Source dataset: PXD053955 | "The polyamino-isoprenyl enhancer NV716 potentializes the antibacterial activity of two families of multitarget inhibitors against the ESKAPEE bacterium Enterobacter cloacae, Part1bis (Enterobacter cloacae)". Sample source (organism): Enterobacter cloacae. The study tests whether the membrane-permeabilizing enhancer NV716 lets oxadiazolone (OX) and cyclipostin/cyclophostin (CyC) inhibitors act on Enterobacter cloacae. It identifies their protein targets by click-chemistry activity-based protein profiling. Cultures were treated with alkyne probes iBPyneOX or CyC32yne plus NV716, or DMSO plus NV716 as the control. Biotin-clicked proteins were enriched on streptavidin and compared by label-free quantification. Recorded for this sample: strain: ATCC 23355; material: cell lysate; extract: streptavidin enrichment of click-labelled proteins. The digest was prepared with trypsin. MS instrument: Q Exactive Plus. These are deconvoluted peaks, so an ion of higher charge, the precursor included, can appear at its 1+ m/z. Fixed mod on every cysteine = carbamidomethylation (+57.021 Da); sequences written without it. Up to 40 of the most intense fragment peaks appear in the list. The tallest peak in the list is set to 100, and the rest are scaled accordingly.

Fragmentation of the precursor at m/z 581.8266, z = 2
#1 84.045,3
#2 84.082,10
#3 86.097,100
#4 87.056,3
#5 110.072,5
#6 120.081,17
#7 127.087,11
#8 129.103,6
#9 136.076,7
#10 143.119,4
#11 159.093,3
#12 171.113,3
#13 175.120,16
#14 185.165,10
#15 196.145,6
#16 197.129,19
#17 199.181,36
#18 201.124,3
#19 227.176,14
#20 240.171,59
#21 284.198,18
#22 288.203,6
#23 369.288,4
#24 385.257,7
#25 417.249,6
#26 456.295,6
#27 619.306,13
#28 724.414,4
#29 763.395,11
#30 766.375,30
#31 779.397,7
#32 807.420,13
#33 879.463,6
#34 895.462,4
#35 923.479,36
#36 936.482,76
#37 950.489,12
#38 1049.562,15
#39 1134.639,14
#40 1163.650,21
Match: ILGLFSDELR (almost certain, 99%)
Mods: none; Formula: C53H87N13O16; Monoisotopic mass: 1161.6394 Da; Precursor mass error: -0.6 ppm; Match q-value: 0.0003; Protein: DEAD/DEAH box helicase family protein (HWQ14_10605, A0A7H8UE78); Organism: Enterobacter cloacae; Neutral mass: 1161.639 Da
Annotated peaks:
ion	m/z
imm E-H2O	84.045
imm L/I	86.097
imm F	120.081
int(LG-CO)	143.119
int(LG)	171.113
y1	175.120
a2	199.181
b2	227.176
b3	284.198
y2	288.203
y3	417.249
y5	619.306
y6	766.375
y7	879.463
y8	936.482
y9	1049.562